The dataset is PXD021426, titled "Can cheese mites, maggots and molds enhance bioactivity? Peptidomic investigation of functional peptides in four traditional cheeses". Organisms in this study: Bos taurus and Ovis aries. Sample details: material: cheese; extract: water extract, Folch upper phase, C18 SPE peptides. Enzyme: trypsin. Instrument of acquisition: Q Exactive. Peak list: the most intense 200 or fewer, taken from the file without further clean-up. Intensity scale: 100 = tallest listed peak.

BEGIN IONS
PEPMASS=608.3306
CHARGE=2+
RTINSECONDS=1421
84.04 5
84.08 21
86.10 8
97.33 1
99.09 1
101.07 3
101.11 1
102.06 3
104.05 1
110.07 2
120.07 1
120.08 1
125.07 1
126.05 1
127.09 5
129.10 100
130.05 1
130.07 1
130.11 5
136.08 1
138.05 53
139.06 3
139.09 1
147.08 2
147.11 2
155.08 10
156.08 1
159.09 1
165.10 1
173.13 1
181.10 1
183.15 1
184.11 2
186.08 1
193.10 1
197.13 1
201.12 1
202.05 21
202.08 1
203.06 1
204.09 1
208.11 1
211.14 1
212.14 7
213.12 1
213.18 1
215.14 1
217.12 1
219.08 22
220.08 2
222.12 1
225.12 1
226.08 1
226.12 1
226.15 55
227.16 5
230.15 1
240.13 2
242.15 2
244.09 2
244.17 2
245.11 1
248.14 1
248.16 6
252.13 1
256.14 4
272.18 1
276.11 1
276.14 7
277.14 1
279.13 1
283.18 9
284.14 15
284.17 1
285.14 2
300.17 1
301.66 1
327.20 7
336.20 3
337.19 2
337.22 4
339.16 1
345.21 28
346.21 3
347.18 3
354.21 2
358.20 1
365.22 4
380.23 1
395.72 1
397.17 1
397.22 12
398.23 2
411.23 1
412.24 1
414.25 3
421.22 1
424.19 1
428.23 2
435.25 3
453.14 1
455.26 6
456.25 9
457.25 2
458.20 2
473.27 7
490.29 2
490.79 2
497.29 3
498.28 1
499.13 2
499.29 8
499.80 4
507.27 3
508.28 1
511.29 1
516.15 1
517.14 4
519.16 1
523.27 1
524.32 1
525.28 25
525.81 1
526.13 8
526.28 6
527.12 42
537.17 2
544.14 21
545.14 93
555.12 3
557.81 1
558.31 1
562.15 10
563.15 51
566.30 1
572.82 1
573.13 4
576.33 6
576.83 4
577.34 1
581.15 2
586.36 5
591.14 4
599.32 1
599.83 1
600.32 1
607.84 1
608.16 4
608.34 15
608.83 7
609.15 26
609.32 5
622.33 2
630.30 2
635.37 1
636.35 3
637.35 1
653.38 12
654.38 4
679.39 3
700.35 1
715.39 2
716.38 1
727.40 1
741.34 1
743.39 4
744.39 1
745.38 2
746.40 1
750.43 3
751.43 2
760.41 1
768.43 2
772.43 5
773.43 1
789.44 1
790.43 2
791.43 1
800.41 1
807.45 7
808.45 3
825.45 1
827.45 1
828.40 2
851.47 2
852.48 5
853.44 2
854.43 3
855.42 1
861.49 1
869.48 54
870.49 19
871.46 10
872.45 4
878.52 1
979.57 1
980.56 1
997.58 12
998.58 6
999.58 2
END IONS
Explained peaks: 120.07 [y1 +T]; 248.16 [y2 +K]; 345.21 [y3 +P]; 473.27 [y4 +Q]; 586.36 [y5 +I]; 772.43 [y6 +W]; 869.48 [y7 +P]; 435.25 [y7 2+]; 997.58 [y8 +K]; 499.29 [y8 2+]; 572.82 [y9 2+ +M(ox)]; 219.08 [b2 +AM(ox)]; 347.18 [b3 +K]; 630.30 [b5 +PW]; 743.39 [b6 +I]; 102.06 [y1-H2O]; 230.15 [y2-H2O]; 327.20 [y3-H2O]; 455.26 [y4-H2O]; 456.25 [y4-NH3]; 851.47 [y7-H2O]; 979.57 [y8-H2O]; 980.56 [y8-NH3]; 490.29 [y8-H2O 2+]; 155.08 [b2-CH4SO]; 283.18 [b3-CH4SO]; 380.23 [b4-CH4SO]; 807.45 [b7-CH4SO]; 853.44 [b7-H2O]; 854.43 [b7-NH3]; 715.39 [a6]; 576.33 [parent-CH4SO 2+]; 599.32 [parent-H2O 2+]; 354.21 [internal QPK]; 397.22 [internal PWI]; 428.23 [internal WIQ]; 525.28 [internal PWIQ]; 622.33 [internal PWIQP]; 750.43 [internal PWIQPK]; 84.04 [imm Q-NH3]; 84.08 [imm K-NH3]; 86.10 [imm L/I]; 101.07 [imm Q]; 101.11 [imm K]; 104.05 [imm M]; 159.09 [imm W]; 220.08 [b2 M+1]; 346.21 [y3 M+1]; 398.23 [internal PWI M+1]; 457.25 [y4-NH3 M+1]; 499.80 [y8 2+ M+1]; 526.28 [internal PWIQ M+1]; 576.83 [parent-CH4SO 2+ M+1]; 577.34 [parent-CH4SO 2+ M+2]; 744.39 [b6 M+1]; 751.43 [internal PWIQPK M+1]; 773.43 [y6 M+1]; 808.45 [b7-CH4SO M+1]; 870.49 [y7 M+1]; 998.58 [y8 M+1]; 999.58 [y8 M+2]
Match: AM(ox)KPWIQPKT
Certainty: 99%
Chemical formula: C56H90N14O14S
Precursor mass error: -1.2 ppm
Cleavages seen: 9 of 9
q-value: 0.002
Protein match: Alpha-S2-casein (CSN1S2, P02663)
Location: 204-213
Taxon: Bos taurus